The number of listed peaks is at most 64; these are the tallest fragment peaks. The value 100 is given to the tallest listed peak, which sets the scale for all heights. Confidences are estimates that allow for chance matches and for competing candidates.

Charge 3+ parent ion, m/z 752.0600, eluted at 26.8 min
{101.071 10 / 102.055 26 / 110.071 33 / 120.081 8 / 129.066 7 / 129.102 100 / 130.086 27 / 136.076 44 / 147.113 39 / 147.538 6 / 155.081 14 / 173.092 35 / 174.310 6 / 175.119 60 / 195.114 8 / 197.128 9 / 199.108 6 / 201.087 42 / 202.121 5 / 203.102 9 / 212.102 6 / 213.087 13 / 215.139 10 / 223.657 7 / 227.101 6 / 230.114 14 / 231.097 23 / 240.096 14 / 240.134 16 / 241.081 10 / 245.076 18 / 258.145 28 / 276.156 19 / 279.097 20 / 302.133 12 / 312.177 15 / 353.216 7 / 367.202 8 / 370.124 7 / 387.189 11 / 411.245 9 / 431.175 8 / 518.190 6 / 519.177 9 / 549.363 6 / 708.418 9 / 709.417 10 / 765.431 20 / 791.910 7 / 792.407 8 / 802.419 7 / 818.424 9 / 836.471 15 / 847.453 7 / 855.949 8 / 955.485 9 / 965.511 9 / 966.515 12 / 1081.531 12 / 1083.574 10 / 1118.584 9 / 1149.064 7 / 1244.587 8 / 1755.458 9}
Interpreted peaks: {"y1": 147.11, "y2": 276.16, "y3 2+": 203.10, "y7": 818.42, "y8": 955.49, "y9": 1083.57, "y13 2+": 791.91, "y14 2+": 855.95, "b2": 201.09, "b3": 302.13, "b4": 431.18, "y1-H2O": 129.10, "y1-NH3": 130.09, "y2-H2O": 258.15, "y3-H2O": 387.19, "y14-NH3 2+": 847.45, "a2": 173.09, "immonium Q": 101.07, "immonium E": 102.06, "immonium H": 110.07, "y13 2+ isotope": 792.41}
Likeliest peptide: AETELKELEQKHTQLAEEK - 0.99
PTMs: none; Chemical formula: C96H160N26O36; Monoisotopic mass: 2253.1489 Da; Intensity explained: 47%; Bonds covered: 11 of 18; From protein: Myosin-11 (Myh11, O08638); Observed mass: 2253.158 Da; Order taken from the database: A1-E2, E7-Q10, T13-A16
Further peaks fit a co-eluting peptide: QEYDEAGPSIVHR (2+, m/z 750.86): y1 175.12, y2 312.18, y3 411.25, y6 708.42, y7 765.43, y8 836.47, y9 965.51

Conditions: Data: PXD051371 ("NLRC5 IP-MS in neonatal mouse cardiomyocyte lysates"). The sample originates from Mus musculus. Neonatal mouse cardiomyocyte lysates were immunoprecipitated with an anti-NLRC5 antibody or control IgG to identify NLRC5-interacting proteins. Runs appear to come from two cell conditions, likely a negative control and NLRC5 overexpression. Lysates immunoprecipitated with anti-NLRC5 or rabbit IgG on protein A/G magnetic beads, SDS-PAGE, digestion; nanoLC C18 60 min gradient on Easy nLC 1200, data-dependent acquisition on Q Exactive HF. Peptides were produced with trypsin as the protease. Spectra were recorded on Q Exactive HF using HCD fragmentation.